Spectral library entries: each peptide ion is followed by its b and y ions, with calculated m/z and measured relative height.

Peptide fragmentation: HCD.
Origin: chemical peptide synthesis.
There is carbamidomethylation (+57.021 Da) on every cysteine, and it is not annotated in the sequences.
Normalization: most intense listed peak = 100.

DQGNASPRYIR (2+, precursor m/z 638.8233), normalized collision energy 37
175.12 <28%> "y1"
244.09 <15%> "b2"
288.20 <1%> "y2"
301.11 <5%> "b3"
352.71 <4%> "y5++"
396.23 <2%> "y6++"
415.16 <4%> "b4"
431.75 <2%> "y7++"
451.27 <7%> "y3"
486.19 <3%> "b5"
517.28 <6%> "y9++"
581.31 <100%> "y10++"
704.42 <3%> "y5"
791.45 <3%> "y6"
826.38 <3%> "b8"
989.44 <4%> "b9"
1033.55 <4%> "y9"
1102.53 <6%> "b10"

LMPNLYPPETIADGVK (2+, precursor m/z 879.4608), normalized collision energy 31
245.13 <2%> "b2"
303.20 <2%> "y3"
418.23 <1%> "y4"
456.23 <2%> "b4"
489.27 <3%> "y5"
513.78 <8%> "y10++"
569.31 <2%> "b5"
602.35 <1%> "y6"
703.40 <2%> "y7"
732.37 <2%> "b6"
757.40 <3%> "y14++"
832.44 <2%> "y8"
929.49 <9%> "y9"
1026.55 <100%> "y10"
1189.61 <18%> "y11"
1302.69 <4%> "y12"
1416.74 <2%> "y13"
1513.79 <3%> "y14"

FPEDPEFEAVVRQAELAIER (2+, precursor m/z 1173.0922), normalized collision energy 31
175.12 <5%> "y1"
489.20 <2%> "b4"
601.37 <3%> "y5"
677.89 <2%> "y12++"
815.95 <4%> "y14++"
929.00 <75%> "y16++"
929.51 <100%> "y8"
986.51 <4%> "y17++"
1051.03 <2%> "y18++"

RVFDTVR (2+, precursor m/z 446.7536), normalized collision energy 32
175.12 <79%> "y1"
256.18 <3%> "b2"
274.19 <5%> "y2"
310.16 <2%> "b5++"
375.24 <92%> "y3"
403.25 <6%> "b3"
490.26 <8%> "y4"
518.27 <100%> "b4"
619.32 <54%> "b5"
637.33 <33%> "y5"
718.39 <24%> "b6"
736.40 <34%> "y6"

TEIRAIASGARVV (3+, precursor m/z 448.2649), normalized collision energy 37
118.09 <10%> "y1"
217.15 <5%> "y2"
231.10 <28%> "b2"
250.65 <13%> "b4++"
286.16 <9%> "b5++"
294.68 <2%> "y6++"
373.26 <8%> "y3"
444.29 <22%> "y4"
500.28 <41%> "b4"
501.31 <77%> "y5"
556.85 <100%> "y11++"
571.32 <54%> "b5"
588.35 <99%> "y6"
621.37 <36%> "y12++"
659.38 <70%> "y7"
684.40 <24%> "b6"
755.44 <11%> "b7"
772.47 <6%> "y8"
843.50 <15%> "y9"

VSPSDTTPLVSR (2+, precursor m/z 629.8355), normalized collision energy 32
175.12 <4%> "y1"
187.11 <10%> "b2"
262.15 <10%> "y2"
361.22 <4%> "y3"
474.30 <2%> "y4"
536.79 <100%> "y10++"
571.36 <79%> "y5"
580.30 <11%> "y11++"
672.40 <22%> "y6"
773.45 <27%> "y7"
888.48 <34%> "y8"
975.51 <46%> "y9"
1072.56 <21%> "y10"
1159.60 <2%> "y11"

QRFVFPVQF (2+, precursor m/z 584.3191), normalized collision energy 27
166.09 <10%> "y1"
285.17 <2%> "b2"
294.14 <28%> "y2"
339.69 <7%> "b5++"
388.22 <44%> "b6++"
432.24 <1%> "b3"
437.75 <9%> "b7++"
490.27 <17%> "y4"
501.78 <11%> "b8++"
531.30 <15%> "b4"
637.33 <6%> "y5"
678.37 <93%> "b5"
775.42 <2%> "b6"
874.49 <100%> "b7"
1002.55 <12%> "b8"

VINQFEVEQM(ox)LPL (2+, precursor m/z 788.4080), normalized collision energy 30
132.10 <1%> "y1"
213.16 <4%> "b2"
229.15 <100%> "y2"
327.20 <2%> "b3"
342.24 <5%> "y3"
455.26 <5%> "b4"
602.33 <4%> "b5"
731.37 <8%> "b6"
830.44 <7%> "b7"
959.48 <4%> "b8"
1234.58 <6%> "b10"
1347.66 <1%> "b11"